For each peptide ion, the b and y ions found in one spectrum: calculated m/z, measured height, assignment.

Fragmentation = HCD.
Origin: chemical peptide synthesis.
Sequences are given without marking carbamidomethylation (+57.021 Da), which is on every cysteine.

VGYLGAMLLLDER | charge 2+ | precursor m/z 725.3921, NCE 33
157.0972 5 b2;
175.1190 25 y1;
304.1616 35 y2;
320.1605 29 b3;
419.1885 7 y3;
433.2445 1 b4;
445.2442 2 y7^2;
532.2725 9 y4;
561.3031 2 b6;
645.3566 15 y5;
692.3436 1 b7;
758.4407 19 y6;
889.4811 27 y7;
960.5182 21 y8;
1017.5397 100 y9;
1130.6238 28 y10;
1293.6871 3 y11;
1350.7086 8 y12

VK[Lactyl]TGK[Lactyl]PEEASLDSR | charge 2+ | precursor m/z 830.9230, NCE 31
175.1190 5 y1;
262.1510 25 y2;
300.1918 47 b2;
377.1779 5 y3;
389.1905 1 y7^2;
401.2395 16 b3;
442.7398 1 b7^2;
458.2609 10 b4;
490.2620 4 y4;
502.2382 5 y9^2;
577.2940 6 y5;
586.2957 1 b10^2;
602.2962 2 y10^2;
648.3311 7 y6;
658.3770 9 b5;
681.3308 1 y12^2;
777.3737 5 y7;
781.3889 1 y13^2;
906.4163 5 y8;
1003.4691 100 y9;
1013.5150 1 b8;
1084.5521 1 b9;
1203.5852 5 y10;
1260.6067 18 y11;
1361.6543 35 y12

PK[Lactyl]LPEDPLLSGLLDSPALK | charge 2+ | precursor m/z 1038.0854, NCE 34
147.1128 4 y1;
260.1969 5 y2;
298.1761 100 b2;
331.2340 2 y3;
411.2602 46 b3;
428.2867 16 y4;
515.3188 15 y5;
630.3457 4 y6;
637.3555 4 b5;
743.4298 7 y7;
752.3825 9 b6;
856.5139 2 y8;
913.5353 6 y9;
962.5193 2 b8;
1000.5673 12 y10;
1113.6514 4 y11;
1162.6354 2 b10;
1219.6569 2 b11;
1323.7882 23 y13;
1438.8152 4 y14;
1647.8840 2 b15;
1664.9105 16 y16;
1777.9946 2 y17

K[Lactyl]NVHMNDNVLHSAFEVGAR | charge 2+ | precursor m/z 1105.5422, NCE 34
175.1190 100 y1;
303.1775 31 y3;
315.1663 52 b2;
836.4261 38 y8;
1528.7502 61 y14;
1659.7908 43 y15

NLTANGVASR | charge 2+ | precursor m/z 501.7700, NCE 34
175.1190 8 y1;
228.1343 18 b2;
262.1510 2 y2;
302.1641 1 y6^2;
329.1819 5 b3;
333.1881 9 y3;
388.2065 1 y8^2;
432.2565 3 y4;
444.7485 1 y9^2;
489.2780 15 y5;
514.2620 1 b5;
571.2834 1 b6;
603.3209 30 y6;
670.3519 1 b7;
674.3580 45 y7;
775.4057 100 y8;
888.4897 1 y9

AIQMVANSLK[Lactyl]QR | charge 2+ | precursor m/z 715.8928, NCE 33
175.1190 27 y1;
185.1284 15 b2;
303.1775 11 y2;
313.1870 58 b3;
444.2275 12 b4;
503.2936 14 y3;
543.2960 4 b5;
616.3777 10 y4;
703.4097 16 y5;
817.4526 34 y6;
888.4897 100 y7;
987.5582 52 y8;
1118.5986 46 y9;
1246.6572 16 y10

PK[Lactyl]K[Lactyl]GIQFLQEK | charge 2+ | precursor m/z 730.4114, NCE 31
147.1128 50 y1;
276.1554 28 y2;
298.1761 100 b2;
398.7318 11 b6^2;
404.2140 36 y3;
453.2582 1 y7^2;
472.2660 40 b7^2;
498.2922 45 b3;
517.2980 23 y4;
528.8080 1 b8^2;
555.3137 34 b4;
657.3586 1 b10^2;
664.3665 12 y5;
668.3978 19 b5;
681.8850 11 y10^2;
792.4250 7 y6;
796.4564 5 b6;
943.5247 7 b7;
962.5306 61 y8;
1056.6088 8 b8;
1162.6466 52 y9;
1184.6674 1 b9;
1313.7100 3 b10;
1362.7627 10 y10

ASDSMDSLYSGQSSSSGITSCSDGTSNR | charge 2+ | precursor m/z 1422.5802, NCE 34
361.1354 31 b4;
376.1939 24 y3;
534.2631 100 y5;
896.3527 23 y8;
983.3847 31 y9;
1084.4324 43 y10

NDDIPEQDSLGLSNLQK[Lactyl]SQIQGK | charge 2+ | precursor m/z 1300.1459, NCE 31
147.1128 18 y1;
204.1343 17 y2;
230.0771 80 b2;
332.1928 20 y3;
345.1041 100 b3;
445.2769 6 y4;
458.1881 29 b4;
573.3355 13 y5;
660.3675 50 y6;
684.2835 1 b6;
860.4836 33 y7;
988.5422 21 y8;
1014.4011 3 b9;
1071.5555 14 y19^2;
1101.6262 7 y9;
1185.6110 3 y21^2;
1215.6692 10 y10;
1302.7012 23 y11;
1415.7853 5 y12;
1472.8068 34 y13;
1585.8907 8 y14;
1672.9229 8 y15;
1787.9497 3 y16;
1916.0083 1 y17

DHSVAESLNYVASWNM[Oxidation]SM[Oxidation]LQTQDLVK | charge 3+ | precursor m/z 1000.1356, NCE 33
147.1128 95 y1;
246.1812 40 y2;
359.2653 20 y3;
420.1983 38 b8^2;
439.1936 14 b4;
474.2922 56 y4;
558.7515 18 b10^2;
602.3508 24 y5;
703.3985 100 y6;
831.4570 39 y7;
944.5411 64 y8;
953.4323 74 b9;
1116.4956 57 b10;
1178.6085 41 y10;
1215.5641 24 b11;
1286.6012 38 b12;
1325.6439 22 y11;
1439.6869 38 y12